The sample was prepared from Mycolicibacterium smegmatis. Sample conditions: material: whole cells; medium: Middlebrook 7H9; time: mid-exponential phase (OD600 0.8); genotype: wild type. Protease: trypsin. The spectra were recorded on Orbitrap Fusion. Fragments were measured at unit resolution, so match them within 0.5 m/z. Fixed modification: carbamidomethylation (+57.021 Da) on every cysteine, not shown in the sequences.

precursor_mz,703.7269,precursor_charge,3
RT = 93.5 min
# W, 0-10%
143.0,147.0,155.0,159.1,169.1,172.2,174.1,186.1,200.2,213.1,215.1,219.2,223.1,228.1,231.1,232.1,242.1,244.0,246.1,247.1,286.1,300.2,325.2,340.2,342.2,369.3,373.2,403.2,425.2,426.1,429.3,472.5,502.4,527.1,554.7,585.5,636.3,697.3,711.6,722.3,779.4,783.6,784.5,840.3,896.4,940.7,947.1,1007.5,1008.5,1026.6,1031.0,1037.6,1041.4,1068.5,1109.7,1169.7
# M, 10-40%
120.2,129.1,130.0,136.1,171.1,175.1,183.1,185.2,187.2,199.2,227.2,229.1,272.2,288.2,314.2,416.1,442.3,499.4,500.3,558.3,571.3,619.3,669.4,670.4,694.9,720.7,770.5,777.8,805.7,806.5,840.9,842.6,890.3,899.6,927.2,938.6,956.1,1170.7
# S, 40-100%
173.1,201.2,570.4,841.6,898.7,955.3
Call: SLLDAGLLRDDVATVAGPGLR - 99%
Modifications: none; Formula: C91H157N27O30; Bond coverage: 16 of 20; Protein match: Phosphogluconate dehydratase (edd, A0QP89); Position in protein: 362-382; Stretches of unproven order: S1-L2, G6-L7, P18-G19
Peaks accounted for:
- 175.1: y1 +R
- 288.2: y2 +L
- 442.3: y4 +PG
- 499.4: y5 +G
- 570.4: y6 +A
- 669.4: y7 +V
- 770.5: y8 +T
- 841.6: y9 +A
- 940.7: y10 +V
- 1170.7: y12 +DD
- 720.7: y14++ +LR
- 805.7: y16++ +GL
- 840.9: y17++ +A
- 898.7: y18++ +D
- 955.3: y19++ +L
- 201.2: b2 +SL
- 314.2: b3 +L
- 429.3: b4 +D
- 783.6: b8
- 1169.7: b11 +RDD
- 585.5: b11++
- 183.1: b2-H2O
- 173.1: a2
- 571.3: y6 isotope
- 842.6: y9 isotope